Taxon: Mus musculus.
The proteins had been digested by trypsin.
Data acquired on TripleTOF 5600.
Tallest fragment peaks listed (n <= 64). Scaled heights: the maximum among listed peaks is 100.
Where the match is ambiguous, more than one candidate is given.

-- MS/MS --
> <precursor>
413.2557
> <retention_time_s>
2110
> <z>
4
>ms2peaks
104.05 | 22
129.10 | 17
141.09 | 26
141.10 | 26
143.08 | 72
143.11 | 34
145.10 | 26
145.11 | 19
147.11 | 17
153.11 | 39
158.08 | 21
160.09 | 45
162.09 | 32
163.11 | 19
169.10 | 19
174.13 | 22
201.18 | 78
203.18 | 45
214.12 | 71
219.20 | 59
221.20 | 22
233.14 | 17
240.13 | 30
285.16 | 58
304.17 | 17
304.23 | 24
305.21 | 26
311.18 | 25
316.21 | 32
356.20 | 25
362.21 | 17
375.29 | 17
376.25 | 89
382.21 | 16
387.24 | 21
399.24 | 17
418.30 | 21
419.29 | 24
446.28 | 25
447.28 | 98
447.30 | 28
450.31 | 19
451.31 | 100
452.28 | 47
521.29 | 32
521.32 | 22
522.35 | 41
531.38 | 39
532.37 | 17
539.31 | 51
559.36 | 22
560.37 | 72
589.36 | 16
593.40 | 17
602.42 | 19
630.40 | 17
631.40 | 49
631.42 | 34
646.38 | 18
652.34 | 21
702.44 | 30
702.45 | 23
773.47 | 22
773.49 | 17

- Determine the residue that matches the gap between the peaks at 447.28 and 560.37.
  gap=113.09; residue=leucine or isoleucine (L/I); residue mass=113.08

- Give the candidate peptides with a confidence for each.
  [+304.2054]-AAIAAAAAAAAAK[+304.2054]
Probability: 0.99
Runners-up: none found

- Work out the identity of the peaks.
  int. AAA at 214.12, int. AAAA at 285.16, b1 at 376.25, a2 at 419.29, b2 at 447.28, y1 at 451.31, y2 at 522.35, a3 at 532.37, b3 at 560.37, y3 at 593.40, b4 at 631.42, b5 at 702.45, b6 at 773.49

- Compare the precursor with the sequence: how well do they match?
  The calculated m/z equals 413.2594; accordingly, the error equals -9.0 ppm.

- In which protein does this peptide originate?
  Large ribosomal subunit protein eL14 (Rpl14, Q9CR57), residues 148 to 160.

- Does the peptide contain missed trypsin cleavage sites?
  No.

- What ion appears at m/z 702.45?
  Peak m/z 702.45 -> b5: the first 5 residues (AAIAA), charge 1+.